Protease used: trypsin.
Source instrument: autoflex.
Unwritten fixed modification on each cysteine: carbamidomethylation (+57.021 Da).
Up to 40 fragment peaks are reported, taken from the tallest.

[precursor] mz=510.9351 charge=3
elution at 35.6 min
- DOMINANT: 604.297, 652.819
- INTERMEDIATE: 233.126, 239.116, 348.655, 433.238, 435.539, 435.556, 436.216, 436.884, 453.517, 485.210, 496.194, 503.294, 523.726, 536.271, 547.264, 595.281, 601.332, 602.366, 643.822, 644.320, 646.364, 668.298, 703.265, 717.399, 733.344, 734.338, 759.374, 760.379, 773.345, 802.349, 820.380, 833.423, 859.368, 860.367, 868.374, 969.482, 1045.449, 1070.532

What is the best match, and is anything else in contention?
1. LLPHTHDDVGWLK - 0.99

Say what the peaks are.
y11++ at 652.819; y10++ at 604.297; y9 at 1070.532; y11-NH3++ at 644.320; y10-H2O++ at 595.281; y8 at 969.482; y6 at 717.399; y11-H2O++ at 643.822; y4 at 503.294; HT internal at 239.116; y5 at 602.366

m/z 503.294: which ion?
For m/z 503.294, the assignment is y4: the last 4 residues (GWLK), charge 1+.